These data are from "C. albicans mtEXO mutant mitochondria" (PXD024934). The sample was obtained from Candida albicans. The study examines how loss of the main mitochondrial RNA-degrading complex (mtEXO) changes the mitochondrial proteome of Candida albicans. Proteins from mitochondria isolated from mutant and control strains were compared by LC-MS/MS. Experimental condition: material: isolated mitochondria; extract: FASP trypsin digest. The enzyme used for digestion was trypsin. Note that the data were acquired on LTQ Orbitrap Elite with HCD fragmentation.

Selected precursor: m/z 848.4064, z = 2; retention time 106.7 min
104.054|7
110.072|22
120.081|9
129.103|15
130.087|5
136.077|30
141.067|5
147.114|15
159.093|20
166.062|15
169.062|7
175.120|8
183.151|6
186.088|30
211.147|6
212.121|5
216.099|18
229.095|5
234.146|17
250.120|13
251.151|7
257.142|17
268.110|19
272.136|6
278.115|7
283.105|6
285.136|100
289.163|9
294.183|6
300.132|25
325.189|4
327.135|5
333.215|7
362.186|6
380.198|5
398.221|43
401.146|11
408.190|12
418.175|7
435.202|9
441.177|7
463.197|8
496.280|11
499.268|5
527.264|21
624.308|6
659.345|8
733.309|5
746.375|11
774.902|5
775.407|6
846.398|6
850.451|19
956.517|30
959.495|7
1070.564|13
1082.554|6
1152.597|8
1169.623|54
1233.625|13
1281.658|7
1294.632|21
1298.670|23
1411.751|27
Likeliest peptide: ANNYYNPLSYYVSK (99%)
Modifications: none; Formula: C79H110N18O24; Calculated monoisotopic mass: 1694.7940 Da; Precursor error: +2.5 ppm; Bond coverage: 11 of 13; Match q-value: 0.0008; Protein match: ATP-dependent permease (ADP1, A0A1D8PT53); Residues: 850-863; Neutral mass: 1694.798 Da
Peak assignments:
129.103 → y1-H2O
130.087 → y1-NH3
136.077 → imm Y
147.114 → y1
169.062 → b2-NH3
186.088 → b2
234.146 → y2
272.136 → a3
283.105 → b3-NH3
300.132 → b3
325.189 → internal NPL
333.215 → y3
435.202 → a4
441.177 → internal NYY
463.197 → b4
496.280 → y4
624.308 → internal PLSYY
659.345 → y5
746.375 → y6
956.517 → y8
1070.564 → y9
1233.625 → y10